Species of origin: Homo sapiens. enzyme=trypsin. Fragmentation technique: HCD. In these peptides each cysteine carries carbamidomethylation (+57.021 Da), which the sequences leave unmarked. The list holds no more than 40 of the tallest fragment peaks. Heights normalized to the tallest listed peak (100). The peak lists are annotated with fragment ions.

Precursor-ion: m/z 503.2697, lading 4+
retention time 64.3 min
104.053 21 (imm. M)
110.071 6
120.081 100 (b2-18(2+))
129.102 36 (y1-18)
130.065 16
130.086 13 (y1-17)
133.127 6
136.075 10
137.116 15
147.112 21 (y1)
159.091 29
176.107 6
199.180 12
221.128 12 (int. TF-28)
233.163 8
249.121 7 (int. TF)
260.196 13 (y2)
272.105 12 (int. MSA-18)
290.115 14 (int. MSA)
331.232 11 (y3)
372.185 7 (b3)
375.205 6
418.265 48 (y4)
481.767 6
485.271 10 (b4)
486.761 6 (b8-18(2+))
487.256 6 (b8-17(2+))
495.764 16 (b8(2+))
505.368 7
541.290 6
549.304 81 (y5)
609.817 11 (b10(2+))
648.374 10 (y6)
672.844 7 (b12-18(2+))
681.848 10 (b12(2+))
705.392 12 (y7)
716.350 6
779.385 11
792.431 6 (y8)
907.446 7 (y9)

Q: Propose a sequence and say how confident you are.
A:
#1 KQDLKETFIDSGVMSAIK: 99%